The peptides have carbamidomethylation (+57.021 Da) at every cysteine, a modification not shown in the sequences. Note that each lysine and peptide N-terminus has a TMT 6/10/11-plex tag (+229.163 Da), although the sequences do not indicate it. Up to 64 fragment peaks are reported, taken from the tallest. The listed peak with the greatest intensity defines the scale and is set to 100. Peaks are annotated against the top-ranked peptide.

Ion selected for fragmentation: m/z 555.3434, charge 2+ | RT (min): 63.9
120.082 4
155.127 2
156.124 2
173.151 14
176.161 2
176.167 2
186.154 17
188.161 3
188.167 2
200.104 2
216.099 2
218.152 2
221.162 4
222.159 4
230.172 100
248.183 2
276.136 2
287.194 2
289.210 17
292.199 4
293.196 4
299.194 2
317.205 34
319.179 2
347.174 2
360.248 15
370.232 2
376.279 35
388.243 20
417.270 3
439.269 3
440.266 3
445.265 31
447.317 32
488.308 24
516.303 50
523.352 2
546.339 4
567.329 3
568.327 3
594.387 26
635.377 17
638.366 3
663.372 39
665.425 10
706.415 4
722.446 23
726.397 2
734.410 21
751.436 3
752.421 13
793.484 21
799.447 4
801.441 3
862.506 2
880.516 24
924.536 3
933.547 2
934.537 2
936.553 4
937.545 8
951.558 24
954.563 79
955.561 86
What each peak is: 376.279 is y1 +K, 447.317 is y2 +A, 594.387 is y3 +F, 665.425 is y4 +A, 722.446 is y5 +G, 793.484 is y6 +A, 317.205 is b1 +S, 388.243 is b2 +A, 445.265 is b3 +G, 516.303 is b4 +A, 663.372 is b5 +F, 734.410 is b6 +A, 370.232 is b2-H2O, 289.210 is a1, 360.248 is a2, 417.270 is a3, 488.308 is a4, 635.377 is a5, 706.415 is a6, 546.339 is p-H2O^2, 200.104 is int. AGA, 276.136 is int. GAF, 347.174 is int. AGAF, 120.082 is imm(F), 230.172 is cleaved tag
Candidate: SAGAFAK
Match probability: 99%
Lower-ranked matches: none in contention
Modified residues: only the fixed ones
Molecular formula: C45[13C]8H86N10[15N]2O13
Mass error: +6.8 ppm
Matched intensity: 61%
Species: Desulfitobacterium hafniense
Observed mass: 1108.672 Da
Stretches of unproven order: none

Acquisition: Source species: Desulfitobacterium hafniense DCB-2. Experimental condition: strain: DCB-2; material: cells; extract: OFF-Gel peptide fraction; fraction: 12. Protein cleavage by trypsin. MS2 spectra: HCD, acquired on Orbitrap Fusion Lumos.